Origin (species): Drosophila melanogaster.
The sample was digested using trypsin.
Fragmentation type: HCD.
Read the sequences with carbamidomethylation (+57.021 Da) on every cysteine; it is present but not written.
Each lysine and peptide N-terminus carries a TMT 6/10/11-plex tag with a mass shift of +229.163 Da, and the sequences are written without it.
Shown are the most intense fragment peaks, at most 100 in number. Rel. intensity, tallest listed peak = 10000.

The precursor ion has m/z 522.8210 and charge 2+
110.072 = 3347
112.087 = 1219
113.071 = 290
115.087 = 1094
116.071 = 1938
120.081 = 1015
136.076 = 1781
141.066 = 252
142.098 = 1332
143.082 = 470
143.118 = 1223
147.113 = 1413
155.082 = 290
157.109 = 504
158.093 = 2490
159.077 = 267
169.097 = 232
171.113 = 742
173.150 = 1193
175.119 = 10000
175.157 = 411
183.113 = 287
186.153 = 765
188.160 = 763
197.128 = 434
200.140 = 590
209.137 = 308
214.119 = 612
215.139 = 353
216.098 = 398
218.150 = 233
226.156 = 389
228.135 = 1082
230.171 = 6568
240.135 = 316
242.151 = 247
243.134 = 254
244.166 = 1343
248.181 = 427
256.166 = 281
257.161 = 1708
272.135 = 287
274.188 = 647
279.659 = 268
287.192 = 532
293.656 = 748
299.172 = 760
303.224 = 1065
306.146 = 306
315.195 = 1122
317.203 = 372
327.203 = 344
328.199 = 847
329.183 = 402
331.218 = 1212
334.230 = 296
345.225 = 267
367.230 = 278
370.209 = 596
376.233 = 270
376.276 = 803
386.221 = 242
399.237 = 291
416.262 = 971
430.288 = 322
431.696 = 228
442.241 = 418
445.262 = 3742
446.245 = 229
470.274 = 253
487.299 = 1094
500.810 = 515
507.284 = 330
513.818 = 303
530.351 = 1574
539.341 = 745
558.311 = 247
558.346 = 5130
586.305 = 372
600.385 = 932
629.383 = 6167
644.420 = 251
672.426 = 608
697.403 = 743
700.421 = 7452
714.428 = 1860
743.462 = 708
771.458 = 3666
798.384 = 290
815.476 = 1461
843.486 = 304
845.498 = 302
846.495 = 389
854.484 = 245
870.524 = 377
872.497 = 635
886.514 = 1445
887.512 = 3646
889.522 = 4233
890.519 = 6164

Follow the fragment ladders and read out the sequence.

Precursor (2+) at m/z 522.8210: neutral mass 1043.627 Da.

Reading from the C-terminal end, the y series starts at water plus a proton (19.018):
y1 175.119: +156.101 = R
y2 274.188: +99.069 = V
y3 345.225: +71.037 = A
y4 416.262: +71.037 = A
y5 487.299: +71.037 = A
y6 600.385: +113.086 = L/I
y7 714.428: +114.043 = N
The gap from the last y ion to the whole peptide (MH+) is 330.21, which corresponds to T with the terminal +229.16

b series, reading in from the N-terminus, initial value a proton (1.007):
b1 331.218: +330.211 = T with the terminal +229.16
b2 445.262: +114.044 = N
b3 558.346: +113.084 = L/I
b4 629.383: +71.037 = A
b5 700.421: +71.038 = A
b6 771.458: +71.037 = A
b7 870.524: +99.066 = V
Gap from the last b ion to MH+ - H2O: 156.10 = R

The matched peptide reads TNLAAAVR and has a calculated mass of 1043.629 Da. The mass differences alone cannot distinguish L from I.

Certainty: 0.99
Identified fragments:
112.087	imm(R-NH3)
115.087	internal AA-CO
143.082	internal AA
143.118	internal AV-CO
157.109	y1-H2O
158.093	y1-NH3
171.113	internal AV
175.119	y1
200.140	internal NL-CO
214.119	internal AAA
228.135	internal NL
230.171	intact tag
242.151	internal AAV
256.166	internal LAA
257.161	y2-NH3
274.188	y2
299.172	internal NLA
303.224	a1
327.203	internal LAAA
328.199	y3-NH3
331.218	b1
345.225	y3
370.209	internal NLAA
399.237	y4-NH3
416.262	y4
445.262	b2
470.274	y5-NH3
487.299	y5
513.818	prec-H2O^2
530.351	a3
558.346	b3
600.385	y6
629.383	b4
672.426	a5
697.403	y7-NH3
700.421	b5
714.428	y7
743.462	a6
771.458	b6
870.524	b7